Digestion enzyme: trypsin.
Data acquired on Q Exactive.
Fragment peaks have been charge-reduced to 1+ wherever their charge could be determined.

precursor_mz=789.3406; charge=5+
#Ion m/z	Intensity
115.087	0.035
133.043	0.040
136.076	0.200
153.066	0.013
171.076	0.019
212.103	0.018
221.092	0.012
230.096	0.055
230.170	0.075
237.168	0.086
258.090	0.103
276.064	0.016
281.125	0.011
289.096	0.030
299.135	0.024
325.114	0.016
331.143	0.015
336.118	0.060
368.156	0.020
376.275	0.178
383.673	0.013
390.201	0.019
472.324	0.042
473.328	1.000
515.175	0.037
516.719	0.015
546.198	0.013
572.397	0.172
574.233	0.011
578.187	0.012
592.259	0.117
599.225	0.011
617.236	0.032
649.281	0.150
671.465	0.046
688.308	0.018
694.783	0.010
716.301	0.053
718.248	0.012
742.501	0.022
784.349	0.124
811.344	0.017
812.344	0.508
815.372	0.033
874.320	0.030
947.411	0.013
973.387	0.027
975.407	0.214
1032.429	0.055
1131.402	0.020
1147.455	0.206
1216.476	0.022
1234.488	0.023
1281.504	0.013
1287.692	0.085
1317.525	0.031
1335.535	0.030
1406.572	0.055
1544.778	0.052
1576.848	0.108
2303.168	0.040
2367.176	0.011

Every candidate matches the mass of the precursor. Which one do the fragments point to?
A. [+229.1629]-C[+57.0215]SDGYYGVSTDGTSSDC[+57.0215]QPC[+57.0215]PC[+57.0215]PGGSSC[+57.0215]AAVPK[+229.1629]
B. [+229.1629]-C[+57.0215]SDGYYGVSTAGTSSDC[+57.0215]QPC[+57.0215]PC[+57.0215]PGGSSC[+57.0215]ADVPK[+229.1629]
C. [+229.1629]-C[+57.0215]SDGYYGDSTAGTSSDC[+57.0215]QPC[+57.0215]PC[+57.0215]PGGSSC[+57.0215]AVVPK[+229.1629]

Pick C, [+229.1629]-C[+57.0215]SDGYYGDSTAGTSSDC[+57.0215]QPC[+57.0215]PC[+57.0215]PGGSSC[+57.0215]AVVPK[+229.1629]. Match counts for b and y ions: 11 for A, 11 for B and 18 for C.

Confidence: firm
What each peak is: 133.043 (imm C(cam)), 136.076 (imm Y), 212.103 (int. PGG), 221.092 (int. GY), 230.096 (int. PC[+57.0215]-CO), 230.170 (cleaved tag), 237.168 (y2++), 258.090 (int. PC[+57.0215]), 276.064 (int. DC[+57.0215]), 289.096 (int. C[+57.0215]Q), 299.135 (int. PGGS), 331.143 (int. C[+57.0215]AV), 336.118 (int. DGY), 376.275 (y1+), 390.201 (b1+), 473.328 (y2+), 515.175 (int. PC[+57.0215]PC[+57.0215]), 546.198 (int. PGGSSC[+57.0215]), 572.397 (y3+), 592.259 (b3+), 649.281 (b4+), 671.465 (y4+), 742.501 (y5+), 784.349 (a5+), 812.344 (b5+), 947.411 (a6+), 975.407 (b6+), 1032.429 (b7+), 1147.455 (b8+), 1216.476 (b9-H2O+), 1234.488 (b9+), 1287.692 (y11+), 1317.525 (b10-H2O+), 1335.535 (b10+), 1406.572 (b11+), 1544.778 (y13+)